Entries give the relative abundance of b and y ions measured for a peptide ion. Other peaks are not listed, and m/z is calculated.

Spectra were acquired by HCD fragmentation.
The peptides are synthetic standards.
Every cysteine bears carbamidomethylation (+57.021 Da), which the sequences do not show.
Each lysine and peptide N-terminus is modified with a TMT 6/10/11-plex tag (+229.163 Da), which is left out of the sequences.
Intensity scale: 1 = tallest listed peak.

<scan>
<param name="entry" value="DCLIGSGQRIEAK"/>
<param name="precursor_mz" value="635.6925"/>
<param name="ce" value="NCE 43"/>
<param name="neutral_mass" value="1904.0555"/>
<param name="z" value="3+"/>
<mz>345.197 376.276 447.313 505.228 576.355 587.841 608.819 618.312 689.440 729.882 731.396 780.940 788.417 932.471 1060.529 1174.674</mz>
<intensity>0.78 0.86 0.76 0.96 0.64 0.18 0.17 1.00 0.36 0.11 0.63 0.24 0.30 0.09 0.09 0.08</intensity>
<annotation>"b1" "y1" "y2" "b2" "y3" "y9^2+" "b9^2+" "b3" "y4" "b11^2+" "b4" "y12^2+" "b5" "b7" "b8" "y9"</annotation>
</scan>

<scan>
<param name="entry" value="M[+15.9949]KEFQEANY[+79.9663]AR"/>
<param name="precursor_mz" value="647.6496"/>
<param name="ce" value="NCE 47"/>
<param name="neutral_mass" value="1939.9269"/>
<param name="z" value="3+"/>
<mz>175.119 246.156 367.735 377.206 432.257 489.186 505.791 569.820 603.229 604.243 634.341 674.266 782.872 803.308 1078.435 1207.478</mz>
<intensity>1.00 0.16 0.01 0.02 0.04 0.09 0.03 0.03 0.10 0.01 0.04 0.27 0.04 0.05 0.06 0.02</intensity>
<annotation>"y1" "y2" "b2^2+" "b1" "b3^2+" "y3" "b4^2+" "b5^2+" "y4" "y9^2+" "b6^2+" "y5" "y10^2+" "y6" "y8" "y9"</annotation>
</scan>

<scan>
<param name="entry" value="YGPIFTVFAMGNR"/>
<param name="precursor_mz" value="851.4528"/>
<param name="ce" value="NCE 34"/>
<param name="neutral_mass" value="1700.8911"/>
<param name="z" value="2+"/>
<mz>175.119 289.162 346.183 393.234 450.255 477.224 547.308 548.261 660.392 695.329 794.398 807.460 895.445 908.508 1007.576 1042.514 1154.645 1225.682 1252.651 1309.672 1356.722 1413.744 1527.787</mz>
<intensity>0.33 0.05 0.13 1.00 0.70 0.12 0.04 0.11 0.34 0.20 0.11 0.27 0.29 0.27 0.31 0.33 0.25 0.21 0.48 0.97 0.09 0.03 0.11</intensity>
<annotation>"y1" "y2" "y3" "b1" "b2" "y4" "b3" "y5" "b4" "y6" "y7" "b5" "y8" "b6" "b7" "y9" "b8" "b9" "y11" "y12" "b10" "b11" "b12"</annotation>
</scan>

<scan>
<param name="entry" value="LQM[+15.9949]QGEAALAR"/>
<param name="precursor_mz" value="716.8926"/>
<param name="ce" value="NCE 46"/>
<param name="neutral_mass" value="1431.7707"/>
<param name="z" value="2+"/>
<mz>175.119 246.156 343.254 359.240 430.277 471.313 501.314 618.348 630.357 687.378 803.428 815.437 932.471</mz>
<intensity>1.00 0.13 0.60 0.08 0.10 0.48 0.34 0.05 0.03 0.15 0.02 0.11 0.03</intensity>
<annotation>"y1" "y2" "b1" "y3" "y4" "b2" "y5" "b3" "y6" "y7" "b5" "y8" "b6"</annotation>
</scan>

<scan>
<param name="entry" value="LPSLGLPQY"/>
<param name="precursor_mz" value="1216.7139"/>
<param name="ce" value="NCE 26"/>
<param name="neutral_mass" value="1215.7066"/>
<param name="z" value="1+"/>
<mz>343.254 407.193 520.277 527.339 640.423 697.445 810.529 874.467 907.581 1035.640</mz>
<intensity>0.12 0.16 0.01 0.04 0.12 0.19 1.00 0.34 0.02 0.09</intensity>
<annotation>"b1" "y3" "y4" "b3" "b4" "b5" "b6" "y8" "b7" "b8"</annotation>
</scan>

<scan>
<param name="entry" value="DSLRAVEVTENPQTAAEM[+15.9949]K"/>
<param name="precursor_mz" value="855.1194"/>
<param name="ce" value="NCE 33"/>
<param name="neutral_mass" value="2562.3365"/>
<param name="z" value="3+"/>
<mz>262.159 345.197 351.211 376.276 386.729 432.229 436.264 500.785 523.311 545.313 550.319 560.797 600.843 652.354 665.364 701.414 722.386 723.391 770.912 772.451 794.428 834.941 871.520 885.465 895.476 920.984 956.502 1000.562 1023.534 1120.587 1200.679 1329.721 1443.764 1668.875</mz>
<intensity>0.02 0.22 0.10 0.48 0.03 0.08 0.06 0.49 0.14 0.08 0.17 0.04 0.25 0.16 0.65 0.08 1.00 0.30 0.19 0.04 0.15 0.25 0.07 0.09 0.16 0.05 0.05 0.27 0.03 0.07 0.08 0.30 0.58 0.02</intensity>
<annotation>"y2^2+" "b1" "b4^2+" "y1" "b5^2+" "b2" "b6^2+" "b7^2+" "y2" "b3" "b8^2+" "y8^2+" "b9^2+" "y3" "b10^2+" "b4" "b11^2+" "y4" "b12^2+" "b5" "y5" "b13^2+" "b6" "b14^2+" "y6" "b15^2+" "b16^2+" "b7" "y7" "y8" "b9" "b10" "b11" "b13"</annotation>
</scan>

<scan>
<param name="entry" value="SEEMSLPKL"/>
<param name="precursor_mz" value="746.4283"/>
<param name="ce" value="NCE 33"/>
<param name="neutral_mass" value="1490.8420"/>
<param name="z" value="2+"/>
<mz>317.202 446.245 489.360 575.287 586.413 680.881 699.497 706.328 786.529 793.360 906.444 917.569 1046.612 1175.654</mz>
<intensity>0.15 0.21 0.03 0.28 1.00 0.47 0.14 0.19 0.17 0.34 0.46 0.14 0.09 0.06</intensity>
<annotation>"b1" "b2" "y2" "b3" "y3" "b8^2+" "y4" "b4" "y5" "b5" "b6" "y6" "y7" "y8"</annotation>
</scan>

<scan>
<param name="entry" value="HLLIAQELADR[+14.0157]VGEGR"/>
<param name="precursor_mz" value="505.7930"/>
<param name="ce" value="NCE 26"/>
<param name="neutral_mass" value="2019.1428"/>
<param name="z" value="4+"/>
<mz>232.140 240.660 297.202 344.198 353.744 367.229 389.263 401.712 415.218 437.230 438.897 453.292 476.592 480.313 493.773 517.813 558.294 574.355 593.397 622.323 657.842 706.481 714.384 770.926 777.518</mz>
<intensity>0.05 0.09 0.31 0.05 0.31 0.11 0.16 0.03 0.05 0.17 0.06 0.10 0.04 0.30 0.29 0.11 0.46 0.02 0.46 0.62 1.00 0.14 0.45 0.02 0.07</intensity>
<annotation>"y2" "b2^2+" "b3^2+" "y6^2+" "b4^2+" "b1" "b5^2+" "y7^2+" "y11^3+" "y8^2+" "y12^3+" "b6^2+" "y13^3+" "b2" "y9^2+" "b7^2+" "y10^2+" "b8^2+" "b3" "y11^2+" "y12^2+" "b4" "y13^2+" "y14^2+" "b5"</annotation>
</scan>

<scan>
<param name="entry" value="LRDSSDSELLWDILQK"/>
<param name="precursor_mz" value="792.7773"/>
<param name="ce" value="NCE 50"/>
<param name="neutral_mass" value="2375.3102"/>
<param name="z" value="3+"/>
<mz>250.181 307.695 343.254 376.276 452.240 495.756 499.355 504.334 560.278 614.382 617.418 701.414 730.502 788.446 845.529 903.473 990.505 1119.548 1232.632</mz>
<intensity>0.04 0.21 0.63 1.00 0.77 0.14 0.10 0.47 0.26 0.09 0.23 0.04 0.09 0.07 0.06 0.60 0.11 0.32 0.06</intensity>
<annotation>"b2^2+" "b3^2+" "b1" "y1" "b6^2+" "b7^2+" "b2" "y2" "b8^2+" "b3" "y3" "b4" "y4" "b5" "y5" "b6" "b7" "b8" "b9"</annotation>
</scan>

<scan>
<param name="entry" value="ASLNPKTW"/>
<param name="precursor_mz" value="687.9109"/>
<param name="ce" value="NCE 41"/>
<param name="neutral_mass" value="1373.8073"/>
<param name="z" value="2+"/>
<mz>205.097 301.207 306.145 388.239 501.323 535.342 585.866 615.366 663.403 712.419 760.456 874.498 987.582 1074.615</mz>
<intensity>0.01 0.36 0.03 0.58 0.46 0.17 0.10 1.00 0.08 0.07 0.85 0.19 0.07 0.09</intensity>
<annotation>"y1" "b1" "y2" "b2" "b3" "b6^2+" "b7^2+" "b4" "y3" "b5" "y4" "y5" "y6" "y7"</annotation>
</scan>

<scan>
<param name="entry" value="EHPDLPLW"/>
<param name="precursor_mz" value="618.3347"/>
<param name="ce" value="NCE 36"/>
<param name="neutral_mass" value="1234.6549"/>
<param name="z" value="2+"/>
<mz>205.097 318.181 354.679 359.213 411.221 415.234 459.748 496.272 516.290 528.318 593.324 708.351 821.435 918.488 1031.572</mz>
<intensity>0.09 0.10 1.00 0.16 0.43 0.11 0.39 0.66 0.01 0.01 0.02 0.81 0.37 0.03 0.04</intensity>
<annotation>"y1" "y2" "b4^2+" "b1" "b5^2+" "y3" "b6^2+" "b2" "b7^2+" "y4" "b3" "b4" "b5" "b6" "b7"</annotation>
</scan>